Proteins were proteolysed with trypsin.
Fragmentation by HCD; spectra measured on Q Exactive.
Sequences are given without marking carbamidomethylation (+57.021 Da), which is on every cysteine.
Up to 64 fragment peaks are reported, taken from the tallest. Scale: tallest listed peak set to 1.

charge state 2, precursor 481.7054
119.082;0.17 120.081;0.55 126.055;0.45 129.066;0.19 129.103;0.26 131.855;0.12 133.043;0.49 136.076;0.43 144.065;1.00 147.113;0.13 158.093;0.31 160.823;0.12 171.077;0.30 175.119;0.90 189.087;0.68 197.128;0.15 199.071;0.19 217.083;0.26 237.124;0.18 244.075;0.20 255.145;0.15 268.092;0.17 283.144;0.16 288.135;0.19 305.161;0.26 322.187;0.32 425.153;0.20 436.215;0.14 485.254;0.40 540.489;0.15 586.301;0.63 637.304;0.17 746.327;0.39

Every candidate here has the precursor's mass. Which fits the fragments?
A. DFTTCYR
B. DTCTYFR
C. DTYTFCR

Chosen: B (DTCTYFR). Looking at matched b and y ions, we get 1 for A, 6 for B and 3 for C.

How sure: very strong
Peak assignments: 175.119 y1 | 322.187 y2 | 485.254 y3 | 586.301 y4 | 746.327 y5 | 217.083 b2 | 158.093 y1-NH3 | 305.161 y2-NH3 | 199.071 b2-H2O | 189.087 a2 | 425.153 internal-CTY | 120.081 imm F | 133.043 imm C(cam) | 136.076 imm Y